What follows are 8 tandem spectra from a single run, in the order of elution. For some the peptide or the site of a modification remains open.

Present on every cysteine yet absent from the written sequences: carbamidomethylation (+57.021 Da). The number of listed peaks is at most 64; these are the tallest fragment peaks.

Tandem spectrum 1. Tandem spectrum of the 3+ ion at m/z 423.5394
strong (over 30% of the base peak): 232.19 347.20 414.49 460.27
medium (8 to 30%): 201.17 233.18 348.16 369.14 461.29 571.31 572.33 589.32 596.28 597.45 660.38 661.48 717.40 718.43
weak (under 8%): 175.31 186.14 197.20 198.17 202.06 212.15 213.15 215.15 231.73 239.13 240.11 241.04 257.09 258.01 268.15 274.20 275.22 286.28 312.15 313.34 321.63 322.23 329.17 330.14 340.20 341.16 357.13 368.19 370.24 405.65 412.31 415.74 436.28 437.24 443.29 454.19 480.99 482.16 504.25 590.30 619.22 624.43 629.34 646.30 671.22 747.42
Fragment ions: nothing assigned
Potential peptides: unknown

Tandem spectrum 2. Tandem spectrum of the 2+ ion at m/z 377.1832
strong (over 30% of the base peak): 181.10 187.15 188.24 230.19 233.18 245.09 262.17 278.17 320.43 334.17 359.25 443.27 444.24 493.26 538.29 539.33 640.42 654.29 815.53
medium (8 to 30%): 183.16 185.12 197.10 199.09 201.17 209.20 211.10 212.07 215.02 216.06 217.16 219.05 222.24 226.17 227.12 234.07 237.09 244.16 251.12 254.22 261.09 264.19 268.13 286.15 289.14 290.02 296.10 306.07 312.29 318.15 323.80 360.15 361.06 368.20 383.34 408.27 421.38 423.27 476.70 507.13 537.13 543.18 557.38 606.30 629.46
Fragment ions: nothing assigned
Potential peptides: unknown

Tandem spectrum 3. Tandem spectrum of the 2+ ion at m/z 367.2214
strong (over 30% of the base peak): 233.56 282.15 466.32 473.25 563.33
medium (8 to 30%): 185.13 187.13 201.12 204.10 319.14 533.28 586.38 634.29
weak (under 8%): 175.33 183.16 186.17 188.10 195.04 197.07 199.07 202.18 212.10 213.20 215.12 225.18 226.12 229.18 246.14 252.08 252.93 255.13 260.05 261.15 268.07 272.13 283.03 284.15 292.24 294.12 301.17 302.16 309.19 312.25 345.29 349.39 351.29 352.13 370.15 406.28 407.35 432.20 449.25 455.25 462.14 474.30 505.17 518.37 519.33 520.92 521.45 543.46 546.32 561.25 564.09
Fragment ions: nothing assigned
Potential peptides: not identified

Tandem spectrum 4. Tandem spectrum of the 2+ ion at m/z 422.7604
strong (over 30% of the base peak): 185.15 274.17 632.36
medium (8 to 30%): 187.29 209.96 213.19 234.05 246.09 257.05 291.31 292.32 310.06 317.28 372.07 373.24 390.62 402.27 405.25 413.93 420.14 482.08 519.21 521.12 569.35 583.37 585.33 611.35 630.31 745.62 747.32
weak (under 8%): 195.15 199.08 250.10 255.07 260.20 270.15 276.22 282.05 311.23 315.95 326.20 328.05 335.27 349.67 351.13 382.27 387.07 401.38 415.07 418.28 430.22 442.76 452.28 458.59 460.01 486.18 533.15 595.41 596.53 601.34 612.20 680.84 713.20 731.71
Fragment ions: 234.05 y2 +SK, 291.31 y3 +G, 420.14 y4 +E, 519.21 y5 +V, 632.36 y6 +L, 745.62 y7 +I, 213.19 b2 +VI, 326.20 b3 +L, 611.35 b6 +VEG, 274.17 y3-NH3, 402.27 y4-H2O, 195.15 b2-H2O, 185.15 a2, 413.93 prec-H2O++
Potential peptides: {"VILVEGSK": "90%"}

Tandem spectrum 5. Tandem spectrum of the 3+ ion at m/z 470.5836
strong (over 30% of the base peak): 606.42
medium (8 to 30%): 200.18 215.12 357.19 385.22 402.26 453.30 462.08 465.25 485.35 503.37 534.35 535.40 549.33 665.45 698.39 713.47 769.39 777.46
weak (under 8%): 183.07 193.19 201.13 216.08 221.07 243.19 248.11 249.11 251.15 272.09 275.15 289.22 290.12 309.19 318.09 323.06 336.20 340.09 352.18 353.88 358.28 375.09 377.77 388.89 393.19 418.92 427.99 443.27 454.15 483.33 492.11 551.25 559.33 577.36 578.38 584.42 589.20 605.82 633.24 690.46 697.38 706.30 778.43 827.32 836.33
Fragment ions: nothing assigned
Potential peptides: unknown

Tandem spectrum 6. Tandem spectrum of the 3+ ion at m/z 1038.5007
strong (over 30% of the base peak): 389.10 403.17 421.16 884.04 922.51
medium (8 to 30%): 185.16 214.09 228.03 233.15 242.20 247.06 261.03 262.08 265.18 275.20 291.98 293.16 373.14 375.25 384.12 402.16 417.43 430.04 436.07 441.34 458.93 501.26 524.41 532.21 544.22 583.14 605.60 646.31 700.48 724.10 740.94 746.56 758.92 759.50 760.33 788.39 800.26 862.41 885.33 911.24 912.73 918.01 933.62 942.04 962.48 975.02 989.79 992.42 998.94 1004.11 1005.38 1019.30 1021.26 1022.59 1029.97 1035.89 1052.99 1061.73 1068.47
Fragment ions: nothing assigned
Potential peptides: unknown

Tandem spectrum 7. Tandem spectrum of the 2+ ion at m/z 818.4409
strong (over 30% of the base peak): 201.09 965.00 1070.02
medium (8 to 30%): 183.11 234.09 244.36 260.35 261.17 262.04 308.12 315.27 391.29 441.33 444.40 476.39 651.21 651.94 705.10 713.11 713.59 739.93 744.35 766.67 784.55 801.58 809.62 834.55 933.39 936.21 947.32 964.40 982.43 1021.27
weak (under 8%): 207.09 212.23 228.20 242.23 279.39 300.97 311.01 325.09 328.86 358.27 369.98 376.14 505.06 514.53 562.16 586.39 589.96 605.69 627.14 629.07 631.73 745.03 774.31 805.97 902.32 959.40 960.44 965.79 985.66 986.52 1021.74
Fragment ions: nothing assigned
Potential peptides: unassigned

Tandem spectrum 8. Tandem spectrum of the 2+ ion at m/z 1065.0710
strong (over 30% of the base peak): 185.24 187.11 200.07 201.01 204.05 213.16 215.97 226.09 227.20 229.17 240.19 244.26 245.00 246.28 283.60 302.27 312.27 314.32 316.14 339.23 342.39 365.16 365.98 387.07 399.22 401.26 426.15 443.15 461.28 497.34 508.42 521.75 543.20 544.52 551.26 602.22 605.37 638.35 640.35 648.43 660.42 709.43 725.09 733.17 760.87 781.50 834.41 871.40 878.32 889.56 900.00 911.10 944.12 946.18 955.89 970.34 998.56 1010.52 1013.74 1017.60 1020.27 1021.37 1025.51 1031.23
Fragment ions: nothing assigned
Potential peptides: not identified

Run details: Biological source: Mus musculus. The study asks which proteins the TP53 target E3 ubiquitin ligase RNF144B controls during suppression of transformation. Oncogene-expressing (E1A and HRas G12V) mouse embryonic fibroblasts carrying a control shRNA against Renilla luciferase or an shRNA against Rnf144b were compared by label-free steady-state proteomics in three biological replicates each. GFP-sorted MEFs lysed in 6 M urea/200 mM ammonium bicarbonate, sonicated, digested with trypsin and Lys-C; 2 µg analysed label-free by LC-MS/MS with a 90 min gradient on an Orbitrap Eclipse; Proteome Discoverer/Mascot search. The sample: material: oncogene-expressing (E1A, HRas G12V) mouse embryonic fibroblasts; genotype: control shRNA (Renilla); medium: DMEM with 10% FBS. Protease: trypsin. Instrument: Orbitrap Eclipse, HCD. Expect fragment mass errors of up to 0.5 m/z.